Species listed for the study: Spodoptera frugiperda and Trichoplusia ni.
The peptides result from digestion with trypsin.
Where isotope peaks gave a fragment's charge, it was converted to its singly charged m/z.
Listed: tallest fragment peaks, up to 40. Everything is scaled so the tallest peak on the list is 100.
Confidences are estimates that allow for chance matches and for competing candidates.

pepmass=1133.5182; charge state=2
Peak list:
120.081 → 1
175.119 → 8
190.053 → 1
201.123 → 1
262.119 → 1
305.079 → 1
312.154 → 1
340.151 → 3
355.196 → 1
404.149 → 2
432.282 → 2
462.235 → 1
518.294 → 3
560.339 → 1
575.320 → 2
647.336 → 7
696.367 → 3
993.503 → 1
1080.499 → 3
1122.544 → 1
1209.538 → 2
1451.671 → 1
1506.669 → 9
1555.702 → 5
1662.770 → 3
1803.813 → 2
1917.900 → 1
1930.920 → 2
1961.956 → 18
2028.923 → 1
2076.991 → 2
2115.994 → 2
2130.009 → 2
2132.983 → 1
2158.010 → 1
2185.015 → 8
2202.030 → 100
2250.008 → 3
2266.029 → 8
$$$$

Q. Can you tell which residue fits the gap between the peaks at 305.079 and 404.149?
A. Difference 99.070, in line with valine (V) (residue mass 99.068).

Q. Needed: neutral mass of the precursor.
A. 2265.022 Da [(m/z − 1.00728) × 2].

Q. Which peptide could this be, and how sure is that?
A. (ac)-M(ox)DVLSRPAEEFGNDETLER (prob. 99%)

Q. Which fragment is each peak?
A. immonium F at 120.081, y1 at 175.119, b1 at 190.053, b2 at 305.079, b3-CH4SO at 340.151, b3 at 404.149, y4 at 518.294, y5 at 647.336, b6-CH4SO at 696.367, b9-CH4SO at 993.503, y9 at 1080.499, b10-CH4SO at 1122.544, y10 at 1209.538, y13 at 1506.669, b14-CH4SO at 1555.702, y14 at 1662.770, y17 at 1961.956, y18 at 2076.991, prec at 2266.029